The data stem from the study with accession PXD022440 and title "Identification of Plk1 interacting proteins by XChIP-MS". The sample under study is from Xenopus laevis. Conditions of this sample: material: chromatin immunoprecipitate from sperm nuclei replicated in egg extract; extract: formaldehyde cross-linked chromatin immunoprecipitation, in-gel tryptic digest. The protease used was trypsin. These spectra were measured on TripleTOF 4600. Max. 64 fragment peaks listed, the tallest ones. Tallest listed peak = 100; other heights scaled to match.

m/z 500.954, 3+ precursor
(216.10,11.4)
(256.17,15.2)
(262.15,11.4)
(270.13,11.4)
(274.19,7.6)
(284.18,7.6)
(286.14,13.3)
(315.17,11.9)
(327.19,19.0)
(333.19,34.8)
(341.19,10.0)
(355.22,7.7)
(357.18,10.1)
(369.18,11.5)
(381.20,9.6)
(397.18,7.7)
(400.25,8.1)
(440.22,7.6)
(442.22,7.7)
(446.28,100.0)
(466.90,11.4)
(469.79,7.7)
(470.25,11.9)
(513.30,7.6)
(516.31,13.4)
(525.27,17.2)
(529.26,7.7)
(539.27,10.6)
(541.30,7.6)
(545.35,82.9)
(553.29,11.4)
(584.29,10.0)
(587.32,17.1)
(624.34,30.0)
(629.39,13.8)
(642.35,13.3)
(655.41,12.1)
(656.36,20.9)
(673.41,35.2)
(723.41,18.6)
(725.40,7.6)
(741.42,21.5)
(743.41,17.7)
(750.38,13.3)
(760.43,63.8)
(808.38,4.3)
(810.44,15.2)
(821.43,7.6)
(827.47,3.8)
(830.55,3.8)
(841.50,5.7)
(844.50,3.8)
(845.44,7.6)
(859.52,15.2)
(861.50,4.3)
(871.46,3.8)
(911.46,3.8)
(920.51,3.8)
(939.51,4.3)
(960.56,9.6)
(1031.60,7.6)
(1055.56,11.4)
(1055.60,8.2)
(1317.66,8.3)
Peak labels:
| m/z | ion |
|---|---|
| 216.10 | internal SQ |
| 256.17 | b(3) |
| 262.15 | y(2) |
| 286.14 | internal AVD |
| 315.17 | internal VSQ |
| 333.19 | y(3) |
| 446.28 | y(4) |
| 470.25 | b(5) |
| 541.30 | b(6) |
| 545.35 | y(5) |
| 624.34 | b(7)-H2O |
| 642.35 | b(7) |
| 656.36 | y(6)-NH3 |
| 673.41 | y(6) |
| 723.41 | b(8)-H2O |
| 741.42 | b(8) |
| 743.41 | y(7)-NH3 |
| 760.43 | y(7) |
| 810.44 | b(9)-H2O |
| 841.50 | y(8)-H2O |
| 859.52 | y(8) |
| 960.56 | y(9) |
| 1031.60 | y(10) |
| 1055.56 | b(11) |
Matches:
1) LAAVDATVSQVLASR - near certain, 99%
PTMs: none
Monoisotopic mass: 1499.8308 Da
Cleavages seen: 10 of 14
Order not fixed by the main ion series: L1-A3, V4-D5, S14-R15